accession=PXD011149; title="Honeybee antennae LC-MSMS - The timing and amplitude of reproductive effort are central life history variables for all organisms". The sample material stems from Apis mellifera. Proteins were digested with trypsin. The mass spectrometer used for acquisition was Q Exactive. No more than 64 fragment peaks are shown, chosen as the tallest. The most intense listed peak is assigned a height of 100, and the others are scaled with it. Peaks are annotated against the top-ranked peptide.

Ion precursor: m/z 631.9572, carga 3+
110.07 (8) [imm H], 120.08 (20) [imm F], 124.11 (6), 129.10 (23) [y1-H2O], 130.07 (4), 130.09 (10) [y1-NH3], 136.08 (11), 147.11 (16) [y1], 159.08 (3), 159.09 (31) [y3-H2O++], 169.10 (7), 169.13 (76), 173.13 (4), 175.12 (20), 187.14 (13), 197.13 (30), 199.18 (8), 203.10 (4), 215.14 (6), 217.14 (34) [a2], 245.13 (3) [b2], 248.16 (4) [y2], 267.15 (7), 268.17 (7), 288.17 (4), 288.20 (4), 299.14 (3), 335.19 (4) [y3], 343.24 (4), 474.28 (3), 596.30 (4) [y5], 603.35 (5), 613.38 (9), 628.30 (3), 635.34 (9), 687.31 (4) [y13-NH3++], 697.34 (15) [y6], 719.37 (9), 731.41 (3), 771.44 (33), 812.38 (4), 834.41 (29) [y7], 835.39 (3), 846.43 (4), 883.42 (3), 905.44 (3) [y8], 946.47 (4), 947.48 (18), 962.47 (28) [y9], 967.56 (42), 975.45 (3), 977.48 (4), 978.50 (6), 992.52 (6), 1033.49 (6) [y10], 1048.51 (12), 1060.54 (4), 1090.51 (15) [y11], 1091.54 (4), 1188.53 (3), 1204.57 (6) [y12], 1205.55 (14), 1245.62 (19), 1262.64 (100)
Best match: IMDGSWNGAGAHTNFSTK
Confidence: very strong
Lower-ranked matches: none
PTMs: none
Calculated monoisotopic mass: 1892.8475 Da
Precursor error: +1.2 ppm
Explained intensity: 32%
Source protein: glutamine synthetase (410066, A0A7M7IHS6)
Residues: 284-301
Taxon: Apis mellifera
Residues the ladder does not order: I1-M2, D3-W6, N14-F15